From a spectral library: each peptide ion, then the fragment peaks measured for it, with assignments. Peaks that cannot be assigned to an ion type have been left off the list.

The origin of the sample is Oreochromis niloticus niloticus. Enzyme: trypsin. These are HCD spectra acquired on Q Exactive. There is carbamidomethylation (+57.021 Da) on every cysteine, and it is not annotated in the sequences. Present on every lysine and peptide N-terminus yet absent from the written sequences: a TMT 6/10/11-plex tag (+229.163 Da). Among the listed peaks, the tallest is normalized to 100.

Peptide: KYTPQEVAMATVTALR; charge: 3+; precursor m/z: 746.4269
101.071	14	immonium Q
102.055	10	immonium E
104.053	12	immonium M
112.087	4	immonium R-NH3
136.076	31	immonium Y
158.092	9	y1-NH3
175.119	42	y1
230.170	100	intact tag
271.176	7	y2-NH3
288.203	5	y2
294.218	12	b1^2
355.162	10	int. PQE
375.749	17	b2^2
417.266	4	b3-H2O^2
426.273	42	b3^2
460.288	7	y4
538.829	31	b5^2
559.352	5	y5
587.427	11	b1
603.351	70	b6^2
652.885	30	b7^2
660.403	14	y6
688.403	32	b8^2
731.443	20	y7
740.420	5	prec-H2O^3
740.757	8	prec-NH3^3
750.491	5	b2
753.922	9	b9^2
789.435	4	b10^2
823.543	5	a3
851.538	12	b3
862.484	23	y8
933.518	36	y9
1032.586	18	y10
1161.631	9	y11
1386.739	15	y13
Posterior probability: 0.99

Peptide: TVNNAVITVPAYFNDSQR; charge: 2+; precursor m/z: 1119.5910
112.087	7	immonium R-NH3
120.081	6	immonium F
136.076	7	immonium Y
158.093	8	y1-NH3
169.097	10	int. PA
175.119	47	y1
216.098	6	int. SQ
230.170	63	intact tag
286.152	4	y2-NH3
300.131	2	int. NNA
303.178	8	y2
303.223	25	a1
331.218	84	b1
332.160	11	int. PAY
373.183	3	y3-NH3
390.210	100	y3
399.199	3	int. VNNA
402.292	18	a2
412.277	3	b2-H2O
430.287	46	b2
488.213	3	y4-NH3
505.239	7	y4
516.337	8	a3
544.330	35	b3
602.256	7	y5-NH3
619.280	7	y5
630.378	16	a4
658.374	56	b4
701.415	26	a5
708.302	9	int. PAYFND
729.411	83	b5
749.322	3	y6-NH3
766.352	7	y6
800.484	13	a6
811.458	7	b6-NH3
828.479	83	b6
913.569	3	a7
924.541	4	b7-NH3
929.411	3	y7
941.562	46	b7
1024.599	18	b8-H2O
1042.610	38	b8
1079.492	3	y9-H2O
1080.479	17	y9-NH3
1097.500	96	y9
1110.583	17	prec-H2O^2
1111.080	30	prec-NH3^2
1113.685	3	a9
1123.669	28	b9-H2O
1141.675	20	b9
1196.572	17	y10
1297.619	43	y11
1309.773	3	b11
1393.684	3	y12-NH3
1410.704	46	y12
1509.772	26	y13
1580.802	15	y14
1694.859	10	y15
1791.870	3	y16-NH3
1808.882	16	y16
Posterior probability: 0.99